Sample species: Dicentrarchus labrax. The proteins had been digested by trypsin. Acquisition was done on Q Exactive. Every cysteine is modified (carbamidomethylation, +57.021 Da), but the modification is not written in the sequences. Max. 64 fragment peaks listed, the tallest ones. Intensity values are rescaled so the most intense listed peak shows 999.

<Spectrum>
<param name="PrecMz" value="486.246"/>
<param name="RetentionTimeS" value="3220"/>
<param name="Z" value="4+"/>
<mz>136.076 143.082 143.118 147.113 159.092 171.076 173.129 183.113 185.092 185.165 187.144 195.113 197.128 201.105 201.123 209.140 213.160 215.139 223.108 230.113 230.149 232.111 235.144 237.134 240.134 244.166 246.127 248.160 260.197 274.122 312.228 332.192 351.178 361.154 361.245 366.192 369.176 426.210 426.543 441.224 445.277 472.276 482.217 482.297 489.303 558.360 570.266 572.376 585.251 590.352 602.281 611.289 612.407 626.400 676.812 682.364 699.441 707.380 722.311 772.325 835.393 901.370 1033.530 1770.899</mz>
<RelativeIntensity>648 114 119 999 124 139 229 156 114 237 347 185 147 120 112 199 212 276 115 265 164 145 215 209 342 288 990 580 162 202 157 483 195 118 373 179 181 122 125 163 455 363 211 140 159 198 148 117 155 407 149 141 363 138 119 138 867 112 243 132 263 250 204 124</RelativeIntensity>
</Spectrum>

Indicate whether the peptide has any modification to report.
Yes, record cyclisation to pyroglutamate on the N-terminus.

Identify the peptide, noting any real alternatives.
[Gln->pyro-Glu]-QKETDHLKEEMTQITK, confident, 99%

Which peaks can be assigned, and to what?
147.113 y1+
248.160 y2+
590.352 y5+
361.245 y3+
472.276 y4-NH3+
240.134 b2+
835.393 b7+
722.311 b6+
369.176 b3+
230.149 y2-H2O+
489.303 y4+
585.251 b5+
602.281 b10-H2O++
611.289 b10++
676.812 b11++
361.154 internal MTQ
223.108 b2-NH3+
185.092 b3++

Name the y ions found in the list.
y1, y2, y3, y4 and y5.